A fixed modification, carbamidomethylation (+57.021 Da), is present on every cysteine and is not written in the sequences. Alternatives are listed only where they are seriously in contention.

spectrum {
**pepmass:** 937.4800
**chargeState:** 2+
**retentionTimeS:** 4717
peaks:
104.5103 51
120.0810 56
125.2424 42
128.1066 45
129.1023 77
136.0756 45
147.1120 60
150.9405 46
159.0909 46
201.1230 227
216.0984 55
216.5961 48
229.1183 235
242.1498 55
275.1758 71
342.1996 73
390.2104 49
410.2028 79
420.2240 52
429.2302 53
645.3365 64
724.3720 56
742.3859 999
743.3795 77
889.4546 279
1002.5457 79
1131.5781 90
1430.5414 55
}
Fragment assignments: 147.1120 y1 +K | 420.2240 y3 +SW | 645.3365 y5 +PQ | 742.3859 y6 +P | 889.4546 y7 +F | 1002.5457 y8 +I | 1131.5781 y9 +E | 229.1183 b2 +DL | 342.1996 b3 +L | 429.2302 b4 +S | 743.3795 b6 +QW | 129.1023 y1-H2O | 724.3720 y6-H2O | 201.1230 a2 | 216.0984 int(SQ) | 410.2028 int(PPQS) | 120.0810 immonium F | 159.0909 immonium W
Candidate sequences:
1) DLLSQWEIFPPQSWK | secure
Mods: none | Molecular formula: C90H128N20O24 | Calculated mass: 1872.9410 Da | Intensity explained: 84% | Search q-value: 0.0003 | From protein: Solute carrier family 25 member 35 (SLC25A35, Q3KQZ1) | Position in protein: 192-206 | Precursor neutral mass: 1872.945 Da

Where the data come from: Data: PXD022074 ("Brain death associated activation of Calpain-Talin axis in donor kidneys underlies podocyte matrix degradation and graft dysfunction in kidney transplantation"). Origin (species): Homo sapiens. Conditions of this sample: run type: fraction series; material: kidney cortex biopsy, pooled; fraction: gel slice 18. Proteolysis was carried out with trypsin. Source instrument: Q Exactive HF.